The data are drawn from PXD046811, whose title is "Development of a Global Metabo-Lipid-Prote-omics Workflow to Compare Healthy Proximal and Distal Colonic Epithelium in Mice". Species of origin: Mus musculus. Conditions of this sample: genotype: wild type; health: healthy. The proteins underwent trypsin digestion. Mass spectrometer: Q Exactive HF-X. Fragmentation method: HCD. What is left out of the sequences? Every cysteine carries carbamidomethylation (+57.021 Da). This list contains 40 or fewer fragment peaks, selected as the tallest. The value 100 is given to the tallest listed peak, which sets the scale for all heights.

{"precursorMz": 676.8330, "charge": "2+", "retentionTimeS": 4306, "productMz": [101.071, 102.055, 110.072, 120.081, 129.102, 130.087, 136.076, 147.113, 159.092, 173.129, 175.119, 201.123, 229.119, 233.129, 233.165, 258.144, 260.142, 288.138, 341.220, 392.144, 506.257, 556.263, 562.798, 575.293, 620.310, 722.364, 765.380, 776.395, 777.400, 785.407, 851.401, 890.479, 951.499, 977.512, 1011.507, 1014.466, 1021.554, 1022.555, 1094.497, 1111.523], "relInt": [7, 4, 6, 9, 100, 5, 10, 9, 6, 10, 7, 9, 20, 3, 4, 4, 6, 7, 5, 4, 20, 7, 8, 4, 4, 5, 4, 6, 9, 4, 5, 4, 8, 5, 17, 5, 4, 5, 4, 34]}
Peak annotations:
  129.102 y1-H2O
  1111.523 y8
  136.076 imm(Y)
  147.113 y1
  120.081 imm(F)
  556.263 y8++
  101.071 imm(Q)
  159.092 imm(W)
  130.087 y1-NH3
  722.364 y5
  851.401 y6
  1014.466 y7
  620.310 y9++
  1094.497 y8-NH3
  258.144 y2-NH3
  102.055 imm(E)
  575.293 y4
Best match: (+42.01)-AKPYEFNWQK, 99%
Precursor error: -3.4 ppm | Bond coverage: 7 of 9 | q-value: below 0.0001 | Protein match: 1-phosphatidylinositol 4,5-bisphosphate phosphodiesterase (Plcb4, Q91UZ1) | Location: 2-11 | Organism: Mus musculus | Precursor neutral mass: 1351.651 Da | Order not fixed by the main ion series: N7-Q9